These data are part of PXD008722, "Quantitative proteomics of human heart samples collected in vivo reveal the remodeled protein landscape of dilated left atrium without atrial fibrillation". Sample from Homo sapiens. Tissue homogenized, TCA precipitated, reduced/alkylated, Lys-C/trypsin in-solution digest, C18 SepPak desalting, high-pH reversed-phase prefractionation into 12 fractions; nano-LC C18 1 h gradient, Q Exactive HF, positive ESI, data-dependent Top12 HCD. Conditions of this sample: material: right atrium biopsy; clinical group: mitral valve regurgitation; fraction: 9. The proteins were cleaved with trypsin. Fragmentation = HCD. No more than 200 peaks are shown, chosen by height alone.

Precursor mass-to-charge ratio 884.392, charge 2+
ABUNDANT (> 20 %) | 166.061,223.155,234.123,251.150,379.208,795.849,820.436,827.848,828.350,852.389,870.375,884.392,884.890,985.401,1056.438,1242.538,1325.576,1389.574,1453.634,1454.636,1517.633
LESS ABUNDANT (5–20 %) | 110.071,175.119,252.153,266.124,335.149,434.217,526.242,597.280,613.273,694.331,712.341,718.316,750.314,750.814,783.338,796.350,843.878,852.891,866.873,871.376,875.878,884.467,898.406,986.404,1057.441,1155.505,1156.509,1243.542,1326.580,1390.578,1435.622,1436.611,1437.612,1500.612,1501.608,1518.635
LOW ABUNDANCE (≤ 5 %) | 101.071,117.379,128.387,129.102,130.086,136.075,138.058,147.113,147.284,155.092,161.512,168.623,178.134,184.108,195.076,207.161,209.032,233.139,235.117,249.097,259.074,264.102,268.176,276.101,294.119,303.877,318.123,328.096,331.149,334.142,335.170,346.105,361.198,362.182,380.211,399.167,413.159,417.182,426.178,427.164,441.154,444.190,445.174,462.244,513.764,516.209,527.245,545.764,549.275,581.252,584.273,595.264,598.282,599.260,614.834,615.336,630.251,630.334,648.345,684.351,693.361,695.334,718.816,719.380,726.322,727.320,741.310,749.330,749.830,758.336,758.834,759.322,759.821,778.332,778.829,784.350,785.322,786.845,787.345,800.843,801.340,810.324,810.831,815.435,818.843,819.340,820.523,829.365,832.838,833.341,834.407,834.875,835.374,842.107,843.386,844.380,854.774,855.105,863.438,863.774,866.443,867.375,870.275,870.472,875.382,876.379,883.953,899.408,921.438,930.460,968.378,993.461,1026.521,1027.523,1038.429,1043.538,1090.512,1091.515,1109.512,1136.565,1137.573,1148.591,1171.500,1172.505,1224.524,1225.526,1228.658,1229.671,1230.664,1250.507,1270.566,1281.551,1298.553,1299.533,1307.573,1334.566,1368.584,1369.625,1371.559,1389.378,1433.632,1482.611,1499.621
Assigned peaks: y1 +R at 175.119, y2 +C[Carbamidomethyl] at 335.149, y3 +V at 434.217, y4 +Y at 597.280, y5 +E at 726.322, y6 +G at 783.338, y7 +S at 870.375, y8 +D at 985.401, y9 +A at 1056.438, y10 +V at 1155.505, y11 +S at 1242.538, y12 +M[Oxidation] at 1389.574, y13 +Q at 1517.633, y13++ at 759.322, y14++ +H at 827.848, b2 +LH at 251.150, b3 +Q at 379.208, b4 +M[Oxidation] at 526.242, b5 +S at 613.273, b6 +V at 712.341, b8 +AD at 898.406, b11 +SGE at 1171.500, b12 +Y at 1334.566, b13 +V at 1433.632, y2-NH3 at 318.123, y8-NH3 at 968.378, y9-H2O at 1038.429, y11-H2O at 1224.524, y12-CH4SO at 1325.576, y12-H2O at 1371.559, y13-CH4SO at 1453.634, y13-H2O at 1499.621, y13-NH3 at 1500.612, y13-CH4SO++ at 727.320, y13-H2O++ at 750.314, y14-CH4SO++ at 795.849, y14-H2O++ at 818.843, b2-H2O at 233.139, b3-H2O at 361.198, b3-NH3 at 362.182, b4-CH4SO at 462.244, b5-CH4SO at 549.275, b5-H2O at 595.264, b6-CH4SO at 648.345, b6-H2O at 694.331, b7-CH4SO at 719.380, b8-CH4SO at 834.407, b9-CH4SO at 921.438, b12-CH4SO at 1270.566, b13-CH4SO at 1369.625, a2 at 223.155, a6 at 684.351, p-CH4SO++ at 852.389, p-H2O++ at 875.382, p-NH3++ at 875.878, p++ at 884.392, internal HQ at 266.124, internal QM[Oxidation] at 276.101, internal M[Oxidation]SV at 334.142, internal HQM[Oxidation] at 413.159, Q immonium at 101.071, H immonium at 110.071, Y immonium at 136.075, b2 isotope at 252.153, b3 isotope at 380.211, b4 isotope at 527.245, y4 isotope at 598.282, b6-H2O isotope at 695.334, y13-H2O++ isotope at 750.814, y13++ isotope at 759.821, y14-CH4SO++ isotope at 796.350, y14-H2O++ isotope at 819.340, y14++ isotope at 828.350, p-CH4SO++ isotope at 852.891, y7 isotope at 871.376, p-NH3++ isotope at 876.379, p++ isotope at 884.890, b8 isotope at 899.408, y8 isotope at 986.404, y9 isotope at 1057.441, y10 isotope at 1156.509, b11 isotope at 1172.505, y11-H2O isotope at 1225.526, y11 isotope at 1243.542, y12-CH4SO isotope at 1326.580, y12 isotope at 1390.578, y13-CH4SO isotope at 1454.636, y13-NH3 isotope at 1501.608, y13 isotope at 1518.635
Match: LHQM[Oxidation]SVADSGEYVC[Carbamidomethyl]R
Reliability: 99%
Modifications: oxidation on M4 and carbamidomethylation on C14
Chemical formula: C72H114N22O26S2
Explained intensity: 78%
Cleavages seen: 14 of 14
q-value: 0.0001
Protein: Basement membrane-specific heparan sulfate proteoglycan core protein (HSPG2, P98160)
Position in protein: 2683-2697
Protein's organism: Homo sapiens
Order taken from the database: none